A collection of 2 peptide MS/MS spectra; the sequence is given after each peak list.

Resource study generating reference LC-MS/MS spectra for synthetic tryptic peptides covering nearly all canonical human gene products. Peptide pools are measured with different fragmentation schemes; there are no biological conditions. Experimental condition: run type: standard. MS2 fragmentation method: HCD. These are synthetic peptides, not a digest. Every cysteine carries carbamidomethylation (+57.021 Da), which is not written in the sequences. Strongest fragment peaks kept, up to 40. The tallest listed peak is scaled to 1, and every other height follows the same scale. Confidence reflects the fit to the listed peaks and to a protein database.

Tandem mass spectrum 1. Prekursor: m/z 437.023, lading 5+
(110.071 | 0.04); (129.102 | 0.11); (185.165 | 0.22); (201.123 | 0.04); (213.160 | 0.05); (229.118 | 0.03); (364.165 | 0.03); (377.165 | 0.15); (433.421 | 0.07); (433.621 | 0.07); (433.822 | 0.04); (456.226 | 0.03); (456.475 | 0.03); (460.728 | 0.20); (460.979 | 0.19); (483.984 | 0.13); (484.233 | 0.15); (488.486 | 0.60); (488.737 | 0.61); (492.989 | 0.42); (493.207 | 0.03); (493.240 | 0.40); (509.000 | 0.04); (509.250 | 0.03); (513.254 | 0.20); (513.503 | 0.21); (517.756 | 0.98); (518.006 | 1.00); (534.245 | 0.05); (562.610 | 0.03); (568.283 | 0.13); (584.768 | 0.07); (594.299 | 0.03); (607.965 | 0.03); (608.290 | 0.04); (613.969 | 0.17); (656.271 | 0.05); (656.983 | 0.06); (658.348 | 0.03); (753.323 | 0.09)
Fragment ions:
  110.071 immonium H
  129.102 y1-H2O
  185.165 a2
  213.160 b2
  364.165 y3
  377.165 y6²⁺
  433.421 prec-H2O⁵⁺
  433.621 prec-NH3⁵⁺
  433.822 prec-NH3⁵⁺ M+1
  493.207 y4
  534.245 y9²⁺
  568.283 y14³⁺
  584.768 y10²⁺
  613.969 y15³⁺
  656.271 y5
  656.983 y16³⁺
  753.323 y6
Best match: LVEHQRIHTGEKPYECGK
Estimated probability: 99%
Lower-ranked matches: none close

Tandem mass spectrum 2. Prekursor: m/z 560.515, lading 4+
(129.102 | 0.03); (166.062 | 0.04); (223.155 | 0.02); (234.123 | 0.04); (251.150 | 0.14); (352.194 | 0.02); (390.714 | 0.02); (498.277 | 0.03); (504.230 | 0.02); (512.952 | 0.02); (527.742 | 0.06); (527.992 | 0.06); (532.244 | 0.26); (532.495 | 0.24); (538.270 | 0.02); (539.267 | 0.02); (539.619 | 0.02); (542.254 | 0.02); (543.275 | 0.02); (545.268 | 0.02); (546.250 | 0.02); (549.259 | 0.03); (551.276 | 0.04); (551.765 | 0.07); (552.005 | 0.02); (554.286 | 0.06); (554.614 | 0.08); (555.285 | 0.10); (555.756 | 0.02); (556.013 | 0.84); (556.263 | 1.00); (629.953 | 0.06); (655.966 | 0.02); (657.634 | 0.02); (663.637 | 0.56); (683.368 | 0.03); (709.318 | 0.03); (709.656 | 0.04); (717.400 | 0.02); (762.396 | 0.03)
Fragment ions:
  223.155 a2
  251.150 b2
  352.194 b3
  390.714 y6²⁺
  532.244 y17⁴⁺
  532.495 y17⁴⁺ M+1
  538.270 b5
  542.254 b9²⁺
  556.013 prec-H2O⁴⁺
  556.263 prec-NH3⁴⁺
  629.953 y15³⁺
  663.637 y16³⁺
  709.318 y17³⁺
  709.656 y17³⁺ M+1
Best match: IHTGERPYECSECGKLFR
Estimated probability: 90%
Lower-ranked matches: none close